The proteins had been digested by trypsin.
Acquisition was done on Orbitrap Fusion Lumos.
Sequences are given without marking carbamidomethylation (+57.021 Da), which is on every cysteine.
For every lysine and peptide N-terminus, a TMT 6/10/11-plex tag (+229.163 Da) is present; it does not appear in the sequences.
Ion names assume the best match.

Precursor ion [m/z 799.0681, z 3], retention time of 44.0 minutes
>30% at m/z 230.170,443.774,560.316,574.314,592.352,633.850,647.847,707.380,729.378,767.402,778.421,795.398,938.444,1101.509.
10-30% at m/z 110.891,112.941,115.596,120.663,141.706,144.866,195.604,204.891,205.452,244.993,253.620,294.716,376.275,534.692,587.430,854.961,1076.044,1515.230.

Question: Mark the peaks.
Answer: y1 +K = 376.275 | y3 +SE = 592.352 | y4 +D = 707.380 | y5 +A = 778.421 | y6 +C = 938.444 | y7 +Y = 1101.509 | b1 +K = 587.430 | b4(2+) +SPD = 443.774 | b6(2+) +CT = 574.314 | b7(2+) +F = 647.847 | b8(2+) +Y = 729.378 | cleaved tag = 230.170

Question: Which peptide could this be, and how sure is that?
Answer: KSPDCTFYCADSEK [0.99]

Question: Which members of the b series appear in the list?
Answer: b1, b4, b6, b7 and b8.